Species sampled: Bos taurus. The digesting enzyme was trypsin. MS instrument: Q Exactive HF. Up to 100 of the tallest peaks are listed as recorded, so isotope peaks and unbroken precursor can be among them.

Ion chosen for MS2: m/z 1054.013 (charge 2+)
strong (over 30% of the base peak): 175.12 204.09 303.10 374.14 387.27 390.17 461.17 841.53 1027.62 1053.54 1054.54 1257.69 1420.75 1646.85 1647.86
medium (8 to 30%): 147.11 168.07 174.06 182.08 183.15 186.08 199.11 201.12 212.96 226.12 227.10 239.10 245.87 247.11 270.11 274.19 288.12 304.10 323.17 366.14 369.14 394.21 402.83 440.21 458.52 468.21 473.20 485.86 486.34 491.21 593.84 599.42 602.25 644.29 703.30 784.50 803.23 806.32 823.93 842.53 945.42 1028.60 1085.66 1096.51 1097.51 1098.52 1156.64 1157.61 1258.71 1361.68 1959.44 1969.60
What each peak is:
y1+: 175.12
y2+: 274.19
y3+: 387.27
y4+: 486.34
y5+: 599.42
y7+: 784.50
y8+: 841.53
y10+: 1156.64
y11+: 1257.69
y12+: 1420.75
y14+: 1646.85
y14++: 823.93
b1+: 174.06
b2+: 303.10
b3+: 374.14
b4+: 461.17
int. PE-CO: 199.11
int. PE: 227.10
int. EAS-H2O: 270.11
int. EAS: 288.12
int. PEY: 390.17
int. PEYT: 491.21
b2+ iso1: 304.10
y8+ iso1: 842.53
y14+ iso1: 1647.86
Proposed peptide: [+42.0106]-MEASPEYTEWGGQLVLVR 99%
Chemical formula: C94H143N23O30S
Theoretical neutral mass: 2106.0092 Da
Explained intensity: 53%
Cleavages seen: 14 of 17
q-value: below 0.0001
Protein: Solute carrier family 26 member 1 (SLC26A1, A0A3Q1M3P2)
Position in protein: 140-157
Organism: Bos taurus
Precursor neutral mass: 2106.011 Da